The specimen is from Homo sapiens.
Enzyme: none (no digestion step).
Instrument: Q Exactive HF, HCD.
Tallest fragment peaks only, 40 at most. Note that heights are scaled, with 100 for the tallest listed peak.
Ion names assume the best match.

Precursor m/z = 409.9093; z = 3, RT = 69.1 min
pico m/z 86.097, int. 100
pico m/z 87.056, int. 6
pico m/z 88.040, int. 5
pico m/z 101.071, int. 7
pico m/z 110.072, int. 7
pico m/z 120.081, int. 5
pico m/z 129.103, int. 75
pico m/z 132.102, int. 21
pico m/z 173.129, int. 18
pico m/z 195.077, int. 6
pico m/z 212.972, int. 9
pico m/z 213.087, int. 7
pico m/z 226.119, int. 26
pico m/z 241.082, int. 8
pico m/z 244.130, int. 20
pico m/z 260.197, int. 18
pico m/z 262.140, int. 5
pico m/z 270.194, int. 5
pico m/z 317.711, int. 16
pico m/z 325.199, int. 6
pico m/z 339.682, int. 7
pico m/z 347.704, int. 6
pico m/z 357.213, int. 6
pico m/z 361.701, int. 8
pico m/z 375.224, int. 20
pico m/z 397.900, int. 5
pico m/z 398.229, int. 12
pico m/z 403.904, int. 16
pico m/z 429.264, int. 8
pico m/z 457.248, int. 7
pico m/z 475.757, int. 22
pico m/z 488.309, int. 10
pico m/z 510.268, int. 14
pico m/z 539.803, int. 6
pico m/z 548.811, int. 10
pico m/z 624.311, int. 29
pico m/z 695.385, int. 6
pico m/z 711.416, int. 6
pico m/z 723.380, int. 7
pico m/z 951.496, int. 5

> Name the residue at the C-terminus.
Leucine or isoleucine, i.e. L/I.

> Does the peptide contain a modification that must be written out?
No, there is none to report.

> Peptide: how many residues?
10 amino acid residues.

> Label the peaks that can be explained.
132.102 (y1 +L), 260.197 (y2 +K), 375.224 (y3 +D), 488.309 (y4 +I), 429.264 (y7++ +RNV), 548.811 (b9++), 357.213 (y3-H2O), 241.082 (b2-NH3), 510.268 (b4-NH3), 624.311 (b5-NH3), 723.380 (b6-NH3), 361.701 (b6-H2O++), 951.496 (b8-NH3), 475.757 (b8-H2O++), 539.803 (b9-H2O++), 101.071 (a1), 403.904 (prec-H2O+++), 244.130 (internal-DK), 270.194 (internal-LR), 86.097 (Imm-L/I), 87.056 (Imm-N), 88.040 (Imm-D)

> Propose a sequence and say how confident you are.
#1 QELRNVIDKL (prob. 99%)

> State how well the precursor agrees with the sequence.
Calculation gives m/z 409.9067, hence an error of +6.3 ppm.

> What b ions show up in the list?
b9.

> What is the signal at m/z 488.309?
The peak at m/z 488.309 comes from y4, that is, the last 4 residues (IDKL), charge 1+.

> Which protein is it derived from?
Calcium homeostasis endoplasmic reticulum protein (CHERP, Q8IWX8), residues 10 to 19.